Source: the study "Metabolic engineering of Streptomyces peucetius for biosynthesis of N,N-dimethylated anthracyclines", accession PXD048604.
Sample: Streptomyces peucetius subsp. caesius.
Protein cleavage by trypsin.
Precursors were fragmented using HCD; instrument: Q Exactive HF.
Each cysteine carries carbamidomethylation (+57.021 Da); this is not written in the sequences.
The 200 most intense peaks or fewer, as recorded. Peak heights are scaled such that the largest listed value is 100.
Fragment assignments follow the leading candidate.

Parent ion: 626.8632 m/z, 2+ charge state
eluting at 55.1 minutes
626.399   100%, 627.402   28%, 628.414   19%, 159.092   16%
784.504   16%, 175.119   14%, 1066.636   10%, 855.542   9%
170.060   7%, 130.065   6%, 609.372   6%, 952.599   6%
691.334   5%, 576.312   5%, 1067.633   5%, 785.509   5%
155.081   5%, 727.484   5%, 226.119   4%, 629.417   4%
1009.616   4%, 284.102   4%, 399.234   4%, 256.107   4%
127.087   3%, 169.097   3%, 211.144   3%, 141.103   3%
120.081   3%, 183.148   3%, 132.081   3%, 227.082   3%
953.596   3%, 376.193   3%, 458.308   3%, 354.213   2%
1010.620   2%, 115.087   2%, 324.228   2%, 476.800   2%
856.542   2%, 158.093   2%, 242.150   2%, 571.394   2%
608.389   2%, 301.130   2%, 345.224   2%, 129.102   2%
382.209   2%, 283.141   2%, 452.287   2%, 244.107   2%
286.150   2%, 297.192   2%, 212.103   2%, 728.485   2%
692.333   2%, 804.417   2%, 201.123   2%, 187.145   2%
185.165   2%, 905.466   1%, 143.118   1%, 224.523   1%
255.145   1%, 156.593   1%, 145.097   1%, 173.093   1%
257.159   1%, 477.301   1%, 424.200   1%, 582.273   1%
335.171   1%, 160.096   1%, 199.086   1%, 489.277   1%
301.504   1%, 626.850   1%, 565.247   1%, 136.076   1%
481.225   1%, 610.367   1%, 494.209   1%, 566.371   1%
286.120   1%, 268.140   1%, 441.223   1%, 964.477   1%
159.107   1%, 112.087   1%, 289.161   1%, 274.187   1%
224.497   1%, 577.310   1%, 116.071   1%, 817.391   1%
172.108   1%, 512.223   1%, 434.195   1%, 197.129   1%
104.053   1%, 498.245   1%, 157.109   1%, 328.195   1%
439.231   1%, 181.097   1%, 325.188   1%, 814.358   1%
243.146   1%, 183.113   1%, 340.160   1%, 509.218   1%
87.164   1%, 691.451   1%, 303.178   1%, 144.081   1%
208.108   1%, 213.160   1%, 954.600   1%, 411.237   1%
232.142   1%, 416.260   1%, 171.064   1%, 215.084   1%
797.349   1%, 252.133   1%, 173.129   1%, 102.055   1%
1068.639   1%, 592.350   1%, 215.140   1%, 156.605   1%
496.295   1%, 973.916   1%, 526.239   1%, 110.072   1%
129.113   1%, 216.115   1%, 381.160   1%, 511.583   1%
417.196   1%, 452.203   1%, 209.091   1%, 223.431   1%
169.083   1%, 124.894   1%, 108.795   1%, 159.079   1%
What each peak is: 175.119 [y1 +R], 274.187 [y2 +V], 345.224 [y3 +A], 458.308 [y4 +L], 571.394 [y5 +L], 727.484 [y7 +VG], 784.504 [y8 +G], 855.542 [y9 +A], 952.599 [y10 +P], 476.800 [y10^2+], 1009.616 [y11 +G], 1066.636 [y12 +G], 244.107 [b2 +WG], 301.130 [b3 +G], 526.239 [b6 +PAG], 157.109 [y1-H2O], 158.093 [y1-NH3], 257.159 [y2-NH3], 328.195 [y3-NH3], 216.115 [a2], 498.245 [a6], 212.103 [internal GGP], 283.141 [internal GGPA], 325.188 [internal PAGV], 382.209 [internal PAGVG], 112.087 [R-NH3 immonium], 129.113 [R immonium], 159.092 [W immonium], 160.096 [W immonium isotope], 477.301 [y10^2+ isotope], 728.485 [y7 isotope], 785.509 [y8 isotope], 856.542 [y9 isotope], 953.596 [y10 isotope], 954.600 [y10 2nd isotope], 1010.620 [y11 isotope], 1067.633 [y12 isotope], 1068.639 [y12 2nd isotope]
Call: WGGPAGVGLLAVR
Confidence in the match: 99%
Other contenders: none
Mods: none
Cleavages seen: 11 of 12
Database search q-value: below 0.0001
From protein: Cysteine desulfurase/sulfurtransferase TusA family protein (OGH68_09475, A0ABY6I3Z0)
Location: 198-210
Taxon: Streptomyces peucetius
Measured neutral mass: 1251.712 Da
Likely also present: QPAMTAMTAATLDSLSGGR, charge 3, m/z 626.98; its peaks: 226.119 [b2], 232.142 [y2], 289.161 [y3], 376.193 [y4], 489.277 [y5], 576.312 [y6], 691.334 [y7], 804.417 [y8], 905.466 [y9]